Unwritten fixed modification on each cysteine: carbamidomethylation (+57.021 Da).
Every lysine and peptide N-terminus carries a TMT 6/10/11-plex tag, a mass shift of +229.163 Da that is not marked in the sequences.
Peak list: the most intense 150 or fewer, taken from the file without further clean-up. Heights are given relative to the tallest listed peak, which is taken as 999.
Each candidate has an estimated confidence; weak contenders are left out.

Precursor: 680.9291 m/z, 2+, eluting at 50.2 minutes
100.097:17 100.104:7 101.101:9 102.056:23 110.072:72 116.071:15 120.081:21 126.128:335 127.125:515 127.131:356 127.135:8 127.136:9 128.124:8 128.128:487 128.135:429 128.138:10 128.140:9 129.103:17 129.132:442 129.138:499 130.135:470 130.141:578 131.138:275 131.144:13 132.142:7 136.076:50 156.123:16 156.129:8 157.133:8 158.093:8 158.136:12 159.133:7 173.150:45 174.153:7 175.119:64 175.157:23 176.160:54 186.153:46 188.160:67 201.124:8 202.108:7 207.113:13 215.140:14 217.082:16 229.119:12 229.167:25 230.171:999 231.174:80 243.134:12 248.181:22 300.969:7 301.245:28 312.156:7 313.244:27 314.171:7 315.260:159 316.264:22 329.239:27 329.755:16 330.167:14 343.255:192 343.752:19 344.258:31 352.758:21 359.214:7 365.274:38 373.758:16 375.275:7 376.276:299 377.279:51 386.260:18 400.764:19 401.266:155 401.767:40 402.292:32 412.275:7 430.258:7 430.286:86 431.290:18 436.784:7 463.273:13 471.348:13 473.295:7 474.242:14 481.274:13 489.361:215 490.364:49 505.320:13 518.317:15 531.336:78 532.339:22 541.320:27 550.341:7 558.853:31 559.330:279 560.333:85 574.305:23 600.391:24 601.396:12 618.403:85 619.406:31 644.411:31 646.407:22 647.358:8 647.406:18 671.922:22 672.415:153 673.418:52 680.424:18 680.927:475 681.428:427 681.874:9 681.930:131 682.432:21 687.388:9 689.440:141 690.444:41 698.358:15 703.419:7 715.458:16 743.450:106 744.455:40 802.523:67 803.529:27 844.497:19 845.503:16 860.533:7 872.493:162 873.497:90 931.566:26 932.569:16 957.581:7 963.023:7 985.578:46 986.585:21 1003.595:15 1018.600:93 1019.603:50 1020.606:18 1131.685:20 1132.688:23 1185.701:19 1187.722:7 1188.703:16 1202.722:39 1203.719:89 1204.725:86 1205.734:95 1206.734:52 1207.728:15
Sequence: LSEIAELK
Confidence in the match: firm
Not ruled out: nothing close
Precursor mass error: +4.2 ppm | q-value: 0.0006 | Precursor neutral mass: 1359.844 Da
Peaks accounted for: 102.056 (Imm-E); 126.128 (tag reporter); 127.125 (tag reporter); 127.131 (tag reporter); 127.135 (tag reporter); 127.136 (tag reporter); 128.124 (tag reporter); 128.128 (tag reporter); 128.135 (tag reporter); 128.138 (tag reporter); 128.140 (tag reporter); 129.132 (tag reporter); 129.138 (tag reporter); 130.135 (tag reporter); 130.141 (tag reporter); 131.138 (tag reporter); 131.144 (tag reporter); 132.142 (tag reporter M+1); 215.140 (EI-CO internal); 217.082 (SE internal); 230.171 (intact tag); 231.174 (intact tag M+1); 243.134 (EI internal); 312.156 (SEI-H2O internal); 314.171 (EIA internal); 315.260 (a1); 316.264 (a1 M+1); 330.167 (SEI internal); 343.255 (b1); 344.258 (b1 M+1); 376.276 (y1); 377.279 (y1 M+1); 402.292 (a2); 412.275 (b2-H2O); 430.286 (b2); 431.290 (b2 M+1); 471.348 (y2-H2O); 489.361 (y2); 490.364 (y2 M+1); 531.336 (a3); 532.339 (a3 M+1); 541.320 (b3-H2O); 559.330 (b3); 560.333 (b3 M+1); 600.391 (y3-H2O); 601.396 (y3-H2O M+1); 618.403 (y3); 619.406 (y3 M+1); 671.922 (parent-H2O 2+); 672.415 (b4); 673.418 (b4 M+1); 680.927 (parent 2+); 681.428 (parent 2+ M+1); 681.930 (parent 2+ M+2); 682.432 (parent 2+ M+3); 689.440 (y4); 690.444 (y4 M+1); 715.458 (a5); 743.450 (b5); 744.455 (b5 M+1); 802.523 (y5); 803.529 (y5 M+1); 844.497 (a6); 845.503 (a6 M+1); 872.493 (b6); 873.497 (b6 M+1); 931.566 (y6); 932.569 (y6 M+1); 957.581 (a7); 985.578 (b7); 986.585 (b7 M+1); 1018.600 (y7); 1019.603 (y7 M+1); 1020.606 (y7 M+2)

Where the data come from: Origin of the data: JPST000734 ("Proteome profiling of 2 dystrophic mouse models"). Material from Mus musculus was analysed. Sample conditions: strain: C57BL/6 background; material: tibialis anterior muscle; health: mixed: healthy and Duchenne muscular dystrophy models; time: 16 weeks of age; multiplexed genotypes: wild type, mdx, mdx52 (3 mice each); fraction: IEF fraction 52. Protease: trypsin. Instrument: Q Exactive (fragmentation by HCD).